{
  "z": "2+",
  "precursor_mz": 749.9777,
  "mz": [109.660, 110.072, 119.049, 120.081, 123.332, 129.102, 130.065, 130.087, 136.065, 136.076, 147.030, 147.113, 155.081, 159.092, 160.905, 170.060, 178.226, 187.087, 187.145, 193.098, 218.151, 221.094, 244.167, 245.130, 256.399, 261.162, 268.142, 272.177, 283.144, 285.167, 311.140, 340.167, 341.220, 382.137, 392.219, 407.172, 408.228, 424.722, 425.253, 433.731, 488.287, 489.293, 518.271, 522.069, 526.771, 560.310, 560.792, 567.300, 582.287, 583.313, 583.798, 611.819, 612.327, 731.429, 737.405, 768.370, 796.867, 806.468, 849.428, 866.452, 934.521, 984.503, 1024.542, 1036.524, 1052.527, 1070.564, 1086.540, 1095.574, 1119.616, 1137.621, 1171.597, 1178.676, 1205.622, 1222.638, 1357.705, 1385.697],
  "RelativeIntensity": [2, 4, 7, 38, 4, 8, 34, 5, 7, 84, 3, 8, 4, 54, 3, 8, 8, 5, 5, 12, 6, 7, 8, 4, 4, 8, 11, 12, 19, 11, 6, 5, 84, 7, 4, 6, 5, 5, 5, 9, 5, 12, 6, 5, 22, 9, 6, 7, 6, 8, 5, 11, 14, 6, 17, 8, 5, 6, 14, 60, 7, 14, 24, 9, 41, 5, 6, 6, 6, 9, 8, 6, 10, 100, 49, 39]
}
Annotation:
120.081  immonium F
272.177  y(2)
261.162  b(2)
Best match: LFSLVTRLLLAPR, 60% or other, 40%
Precursor neutral mass: 1497.941 Da

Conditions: The sample was taken from Homo sapiens. Recorded for this sample: strain: HEK293T; material: cells; treatment: insulin; dose: 100 nM; time: 30 min; extract: anti-FLAG immunoprecipitation. Proteins were proteolysed with trypsin. The spectra were recorded on Orbitrap Fusion Lumos. Where isotope peaks gave a fragment's charge, it was converted to its singly charged m/z.